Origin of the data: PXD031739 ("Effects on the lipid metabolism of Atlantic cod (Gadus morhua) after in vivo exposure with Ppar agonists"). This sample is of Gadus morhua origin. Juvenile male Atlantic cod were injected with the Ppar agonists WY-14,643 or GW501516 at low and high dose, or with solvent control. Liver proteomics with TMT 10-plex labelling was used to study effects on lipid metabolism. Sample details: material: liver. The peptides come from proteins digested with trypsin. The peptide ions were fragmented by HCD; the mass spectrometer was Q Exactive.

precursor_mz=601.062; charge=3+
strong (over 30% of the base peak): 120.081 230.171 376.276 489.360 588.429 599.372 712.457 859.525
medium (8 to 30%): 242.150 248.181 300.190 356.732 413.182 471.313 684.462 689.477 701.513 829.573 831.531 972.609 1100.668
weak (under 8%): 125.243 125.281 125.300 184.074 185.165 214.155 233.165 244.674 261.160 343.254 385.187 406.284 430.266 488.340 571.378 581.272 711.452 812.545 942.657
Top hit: [TMT6plex]-LQQLFIQLVLK[TMT6plex] [very high, 99%]
Mods: a TMT 6/10/11-plex tag on the N-terminus and a TMT 6/10/11-plex tag on K11; Chemical formula: C81[13C]8H151N17[15N]2O19; Calculated mass: 1800.1643 Da; Explained intensity: 86%; Cleavages seen: 10 of 10; Precursor neutral mass: 1800.164 Da; Stretches of unproven order: none
Fragment matches: imm. F (120.081), internal QL-CO (214.155), intact tag (230.171), internal LF-CO (233.165), internal QL (242.150), internal LF (261.160), b1 (343.254), y1 (376.276), b2 (471.313), y2 (489.360), a3 (571.378), y3 (588.429), b3 (599.372), a4 (684.462), y4 (701.513), b4 (712.457), y5-NH3 (812.545), y5 (829.573), a5 (831.531), b5 (859.525), y6 (942.657), b6 (972.609), b7 (1100.668)